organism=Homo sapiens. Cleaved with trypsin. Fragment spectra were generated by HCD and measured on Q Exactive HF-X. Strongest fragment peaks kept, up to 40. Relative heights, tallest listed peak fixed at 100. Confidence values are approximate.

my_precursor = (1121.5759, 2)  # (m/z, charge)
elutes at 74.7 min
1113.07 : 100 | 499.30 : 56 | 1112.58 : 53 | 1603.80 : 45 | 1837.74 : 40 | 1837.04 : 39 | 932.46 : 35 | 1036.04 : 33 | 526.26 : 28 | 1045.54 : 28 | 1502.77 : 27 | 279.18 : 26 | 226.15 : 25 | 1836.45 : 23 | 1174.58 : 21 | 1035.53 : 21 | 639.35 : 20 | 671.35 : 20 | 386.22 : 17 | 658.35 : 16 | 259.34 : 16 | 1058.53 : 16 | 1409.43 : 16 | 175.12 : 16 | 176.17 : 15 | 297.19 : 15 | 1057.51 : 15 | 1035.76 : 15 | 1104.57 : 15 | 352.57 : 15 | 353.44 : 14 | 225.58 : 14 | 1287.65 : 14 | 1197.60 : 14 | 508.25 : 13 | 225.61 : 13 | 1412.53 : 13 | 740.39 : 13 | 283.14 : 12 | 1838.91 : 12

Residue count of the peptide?
Number of residues: 21.

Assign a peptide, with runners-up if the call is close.
KPANDITSQLEINFGDLGRPG - near certain, 99%

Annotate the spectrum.
1113.07 → precursor-NH3++
499.30 → y5+
1112.58 → precursor-H2O++
1603.80 → y15+
932.46 → y9+
526.26 → b5+
1045.54 → y10+
1502.77 → y14+
279.18 → b3-H2O+
226.15 → b2+
1174.58 → y11+
1035.53 → b19++
639.35 → b6+
671.35 → y7+
386.22 → y4+
297.19 → b3+
1057.51 → y20++
1287.65 → y12+
1197.60 → b11+
508.25 → b5-H2O+
740.39 → b7+
283.14 → PAN internal
1838.91 → b17-H2O+

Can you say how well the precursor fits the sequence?
Calculation gives m/z 1121.5768, hence an error of -0.8 ppm.

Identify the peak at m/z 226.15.
The peak at m/z 226.15 belongs to b2+, i.e. the first 2 residues (KP), charge 1+.

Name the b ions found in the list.
b2, b3, b5, b6, b7, b11 and b19.

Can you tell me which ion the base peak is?
The annotation at m/z 1113.07 is precursor-NH3++, which stands for the whole peptide after loss of ammonia.